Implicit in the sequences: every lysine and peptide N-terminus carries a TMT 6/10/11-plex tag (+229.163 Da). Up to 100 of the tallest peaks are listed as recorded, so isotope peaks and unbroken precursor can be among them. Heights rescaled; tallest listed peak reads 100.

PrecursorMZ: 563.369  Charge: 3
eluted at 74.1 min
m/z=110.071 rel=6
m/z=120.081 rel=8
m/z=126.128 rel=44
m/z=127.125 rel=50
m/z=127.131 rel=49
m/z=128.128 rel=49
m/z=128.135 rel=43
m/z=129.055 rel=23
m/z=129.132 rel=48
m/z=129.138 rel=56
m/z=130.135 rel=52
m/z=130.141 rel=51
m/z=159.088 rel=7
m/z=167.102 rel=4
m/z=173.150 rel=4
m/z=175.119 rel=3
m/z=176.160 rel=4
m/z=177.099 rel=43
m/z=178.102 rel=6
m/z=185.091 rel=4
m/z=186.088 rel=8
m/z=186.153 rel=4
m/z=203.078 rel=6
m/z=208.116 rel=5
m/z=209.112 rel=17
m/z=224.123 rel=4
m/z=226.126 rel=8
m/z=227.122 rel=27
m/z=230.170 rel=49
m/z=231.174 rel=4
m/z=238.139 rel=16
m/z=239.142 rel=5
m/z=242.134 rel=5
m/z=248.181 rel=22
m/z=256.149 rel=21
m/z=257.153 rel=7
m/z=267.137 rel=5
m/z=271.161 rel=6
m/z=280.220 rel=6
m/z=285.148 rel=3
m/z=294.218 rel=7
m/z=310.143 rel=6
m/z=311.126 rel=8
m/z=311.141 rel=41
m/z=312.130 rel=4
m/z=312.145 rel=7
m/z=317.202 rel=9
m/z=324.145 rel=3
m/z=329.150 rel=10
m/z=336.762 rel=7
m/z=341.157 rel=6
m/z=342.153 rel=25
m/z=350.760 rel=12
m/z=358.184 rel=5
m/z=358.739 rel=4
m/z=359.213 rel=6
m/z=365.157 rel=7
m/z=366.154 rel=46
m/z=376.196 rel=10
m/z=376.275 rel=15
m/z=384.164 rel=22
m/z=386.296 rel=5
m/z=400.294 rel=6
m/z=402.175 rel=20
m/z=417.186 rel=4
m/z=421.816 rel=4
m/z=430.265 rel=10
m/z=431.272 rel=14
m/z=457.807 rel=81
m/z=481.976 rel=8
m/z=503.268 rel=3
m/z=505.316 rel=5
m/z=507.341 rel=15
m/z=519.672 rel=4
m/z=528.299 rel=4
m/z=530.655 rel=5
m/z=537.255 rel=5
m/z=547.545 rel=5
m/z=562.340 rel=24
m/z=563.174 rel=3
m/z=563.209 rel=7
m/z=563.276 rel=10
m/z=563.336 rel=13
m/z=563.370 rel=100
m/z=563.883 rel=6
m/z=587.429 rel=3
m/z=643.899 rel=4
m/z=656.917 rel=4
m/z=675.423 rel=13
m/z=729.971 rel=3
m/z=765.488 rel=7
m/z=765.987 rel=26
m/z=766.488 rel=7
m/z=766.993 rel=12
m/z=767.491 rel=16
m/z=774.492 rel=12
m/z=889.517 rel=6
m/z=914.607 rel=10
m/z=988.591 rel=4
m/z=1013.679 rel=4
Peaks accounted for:
- 563.370: precursor^3
- 457.807: b4^2
- 129.138: reporter
- 130.135: reporter
- 130.141: reporter
- 127.125: reporter
- 127.131: reporter
- 230.170: cleaved tag
- 128.128: reporter
- 129.132: reporter
- 126.128: reporter
- 128.135: reporter
- 376.275: y1
- 507.341: b5^2
- 675.423: y4
- 774.492: y5
- 350.760: b2^2
- 914.607: b4
- 294.218: b1^2
- 400.294: b3^2
- 889.517: y6
- 505.316: y2
- 1013.679: b5
- 988.591: y7
- 656.917: b8^2
- 231.174: cleaved tag M+1
- 587.429: b1
Ranked matches: {"KIVDVIGEK": "very high, 99%"}
Theoretical neutral mass: 1687.0852 Da | Bonds covered: 7 of 8 | Source protein: cAMP-dependent protein kinase type II-alpha regulatory subunit (PRKAR2A, P13861) | Position in protein: 272-280 | Protein's organism: Homo sapiens | Termini: one end was not made by the enzyme | Residues whose order the peaks leave open: I6-G7

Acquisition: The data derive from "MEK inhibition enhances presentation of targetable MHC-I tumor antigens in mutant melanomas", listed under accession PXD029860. Source species: Homo sapiens. Sample conditions: strain: SK-MEL-28; material: melanoma cells. The peptides result from digestion with trypsin. MS2 spectra: HCD, acquired on Orbitrap Exploris 480.